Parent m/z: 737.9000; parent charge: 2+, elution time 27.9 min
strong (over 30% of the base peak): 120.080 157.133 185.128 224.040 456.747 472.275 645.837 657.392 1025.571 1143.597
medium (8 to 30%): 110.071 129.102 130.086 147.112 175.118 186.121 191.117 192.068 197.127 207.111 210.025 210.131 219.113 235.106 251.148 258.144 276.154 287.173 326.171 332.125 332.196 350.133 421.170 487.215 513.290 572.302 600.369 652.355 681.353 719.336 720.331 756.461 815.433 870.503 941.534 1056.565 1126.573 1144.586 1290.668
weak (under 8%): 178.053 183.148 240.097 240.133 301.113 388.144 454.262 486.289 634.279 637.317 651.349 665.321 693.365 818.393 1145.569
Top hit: IAFSDANVGKPVEK
Probability: 0.99
Modified residues: none
Mass error: +1.8 ppm
Explained intensity: 68%
Backbone bonds with an ion: 12 of 13
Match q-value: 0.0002
Measured neutral mass: 1473.785 Da
Residues whose order the peaks leave open: P11-V12
Fragment annotation: 120.080 -> imm. F, 129.102 -> y1-H2O, 130.086 -> y1-NH3, 147.112 -> y1, 157.133 -> a2, 185.128 -> b2, 191.117 -> int AF-CO, 197.127 -> int PV, 207.111 -> int FS-CO, 219.113 -> int AF, 235.106 -> int FS, 258.144 -> y2-H2O, 276.154 -> y2, 301.113 -> int DAN, 326.171 -> int PVE, 332.125 -> int FSD-H2O, 332.196 -> b3, 350.133 -> int FSD, 388.144 -> int SDAN, 421.170 -> int AFSD, 454.262 -> y4-H2O, 472.275 -> y4, 572.302 -> y11 2+, 600.369 -> y5, 637.317 -> y12-NH3 2+, 645.837 -> y12 2+, 657.392 -> y6, 681.353 -> y13 2+, 719.336 -> b7, 756.461 -> y7, 870.503 -> y8, 941.534 -> y9, 1056.565 -> y10, 1126.573 -> y11-NH3, 1143.597 -> y11, 1290.668 -> y12

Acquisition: Digestion: trypsin. What were the spectra measured on? Q Exactive HF.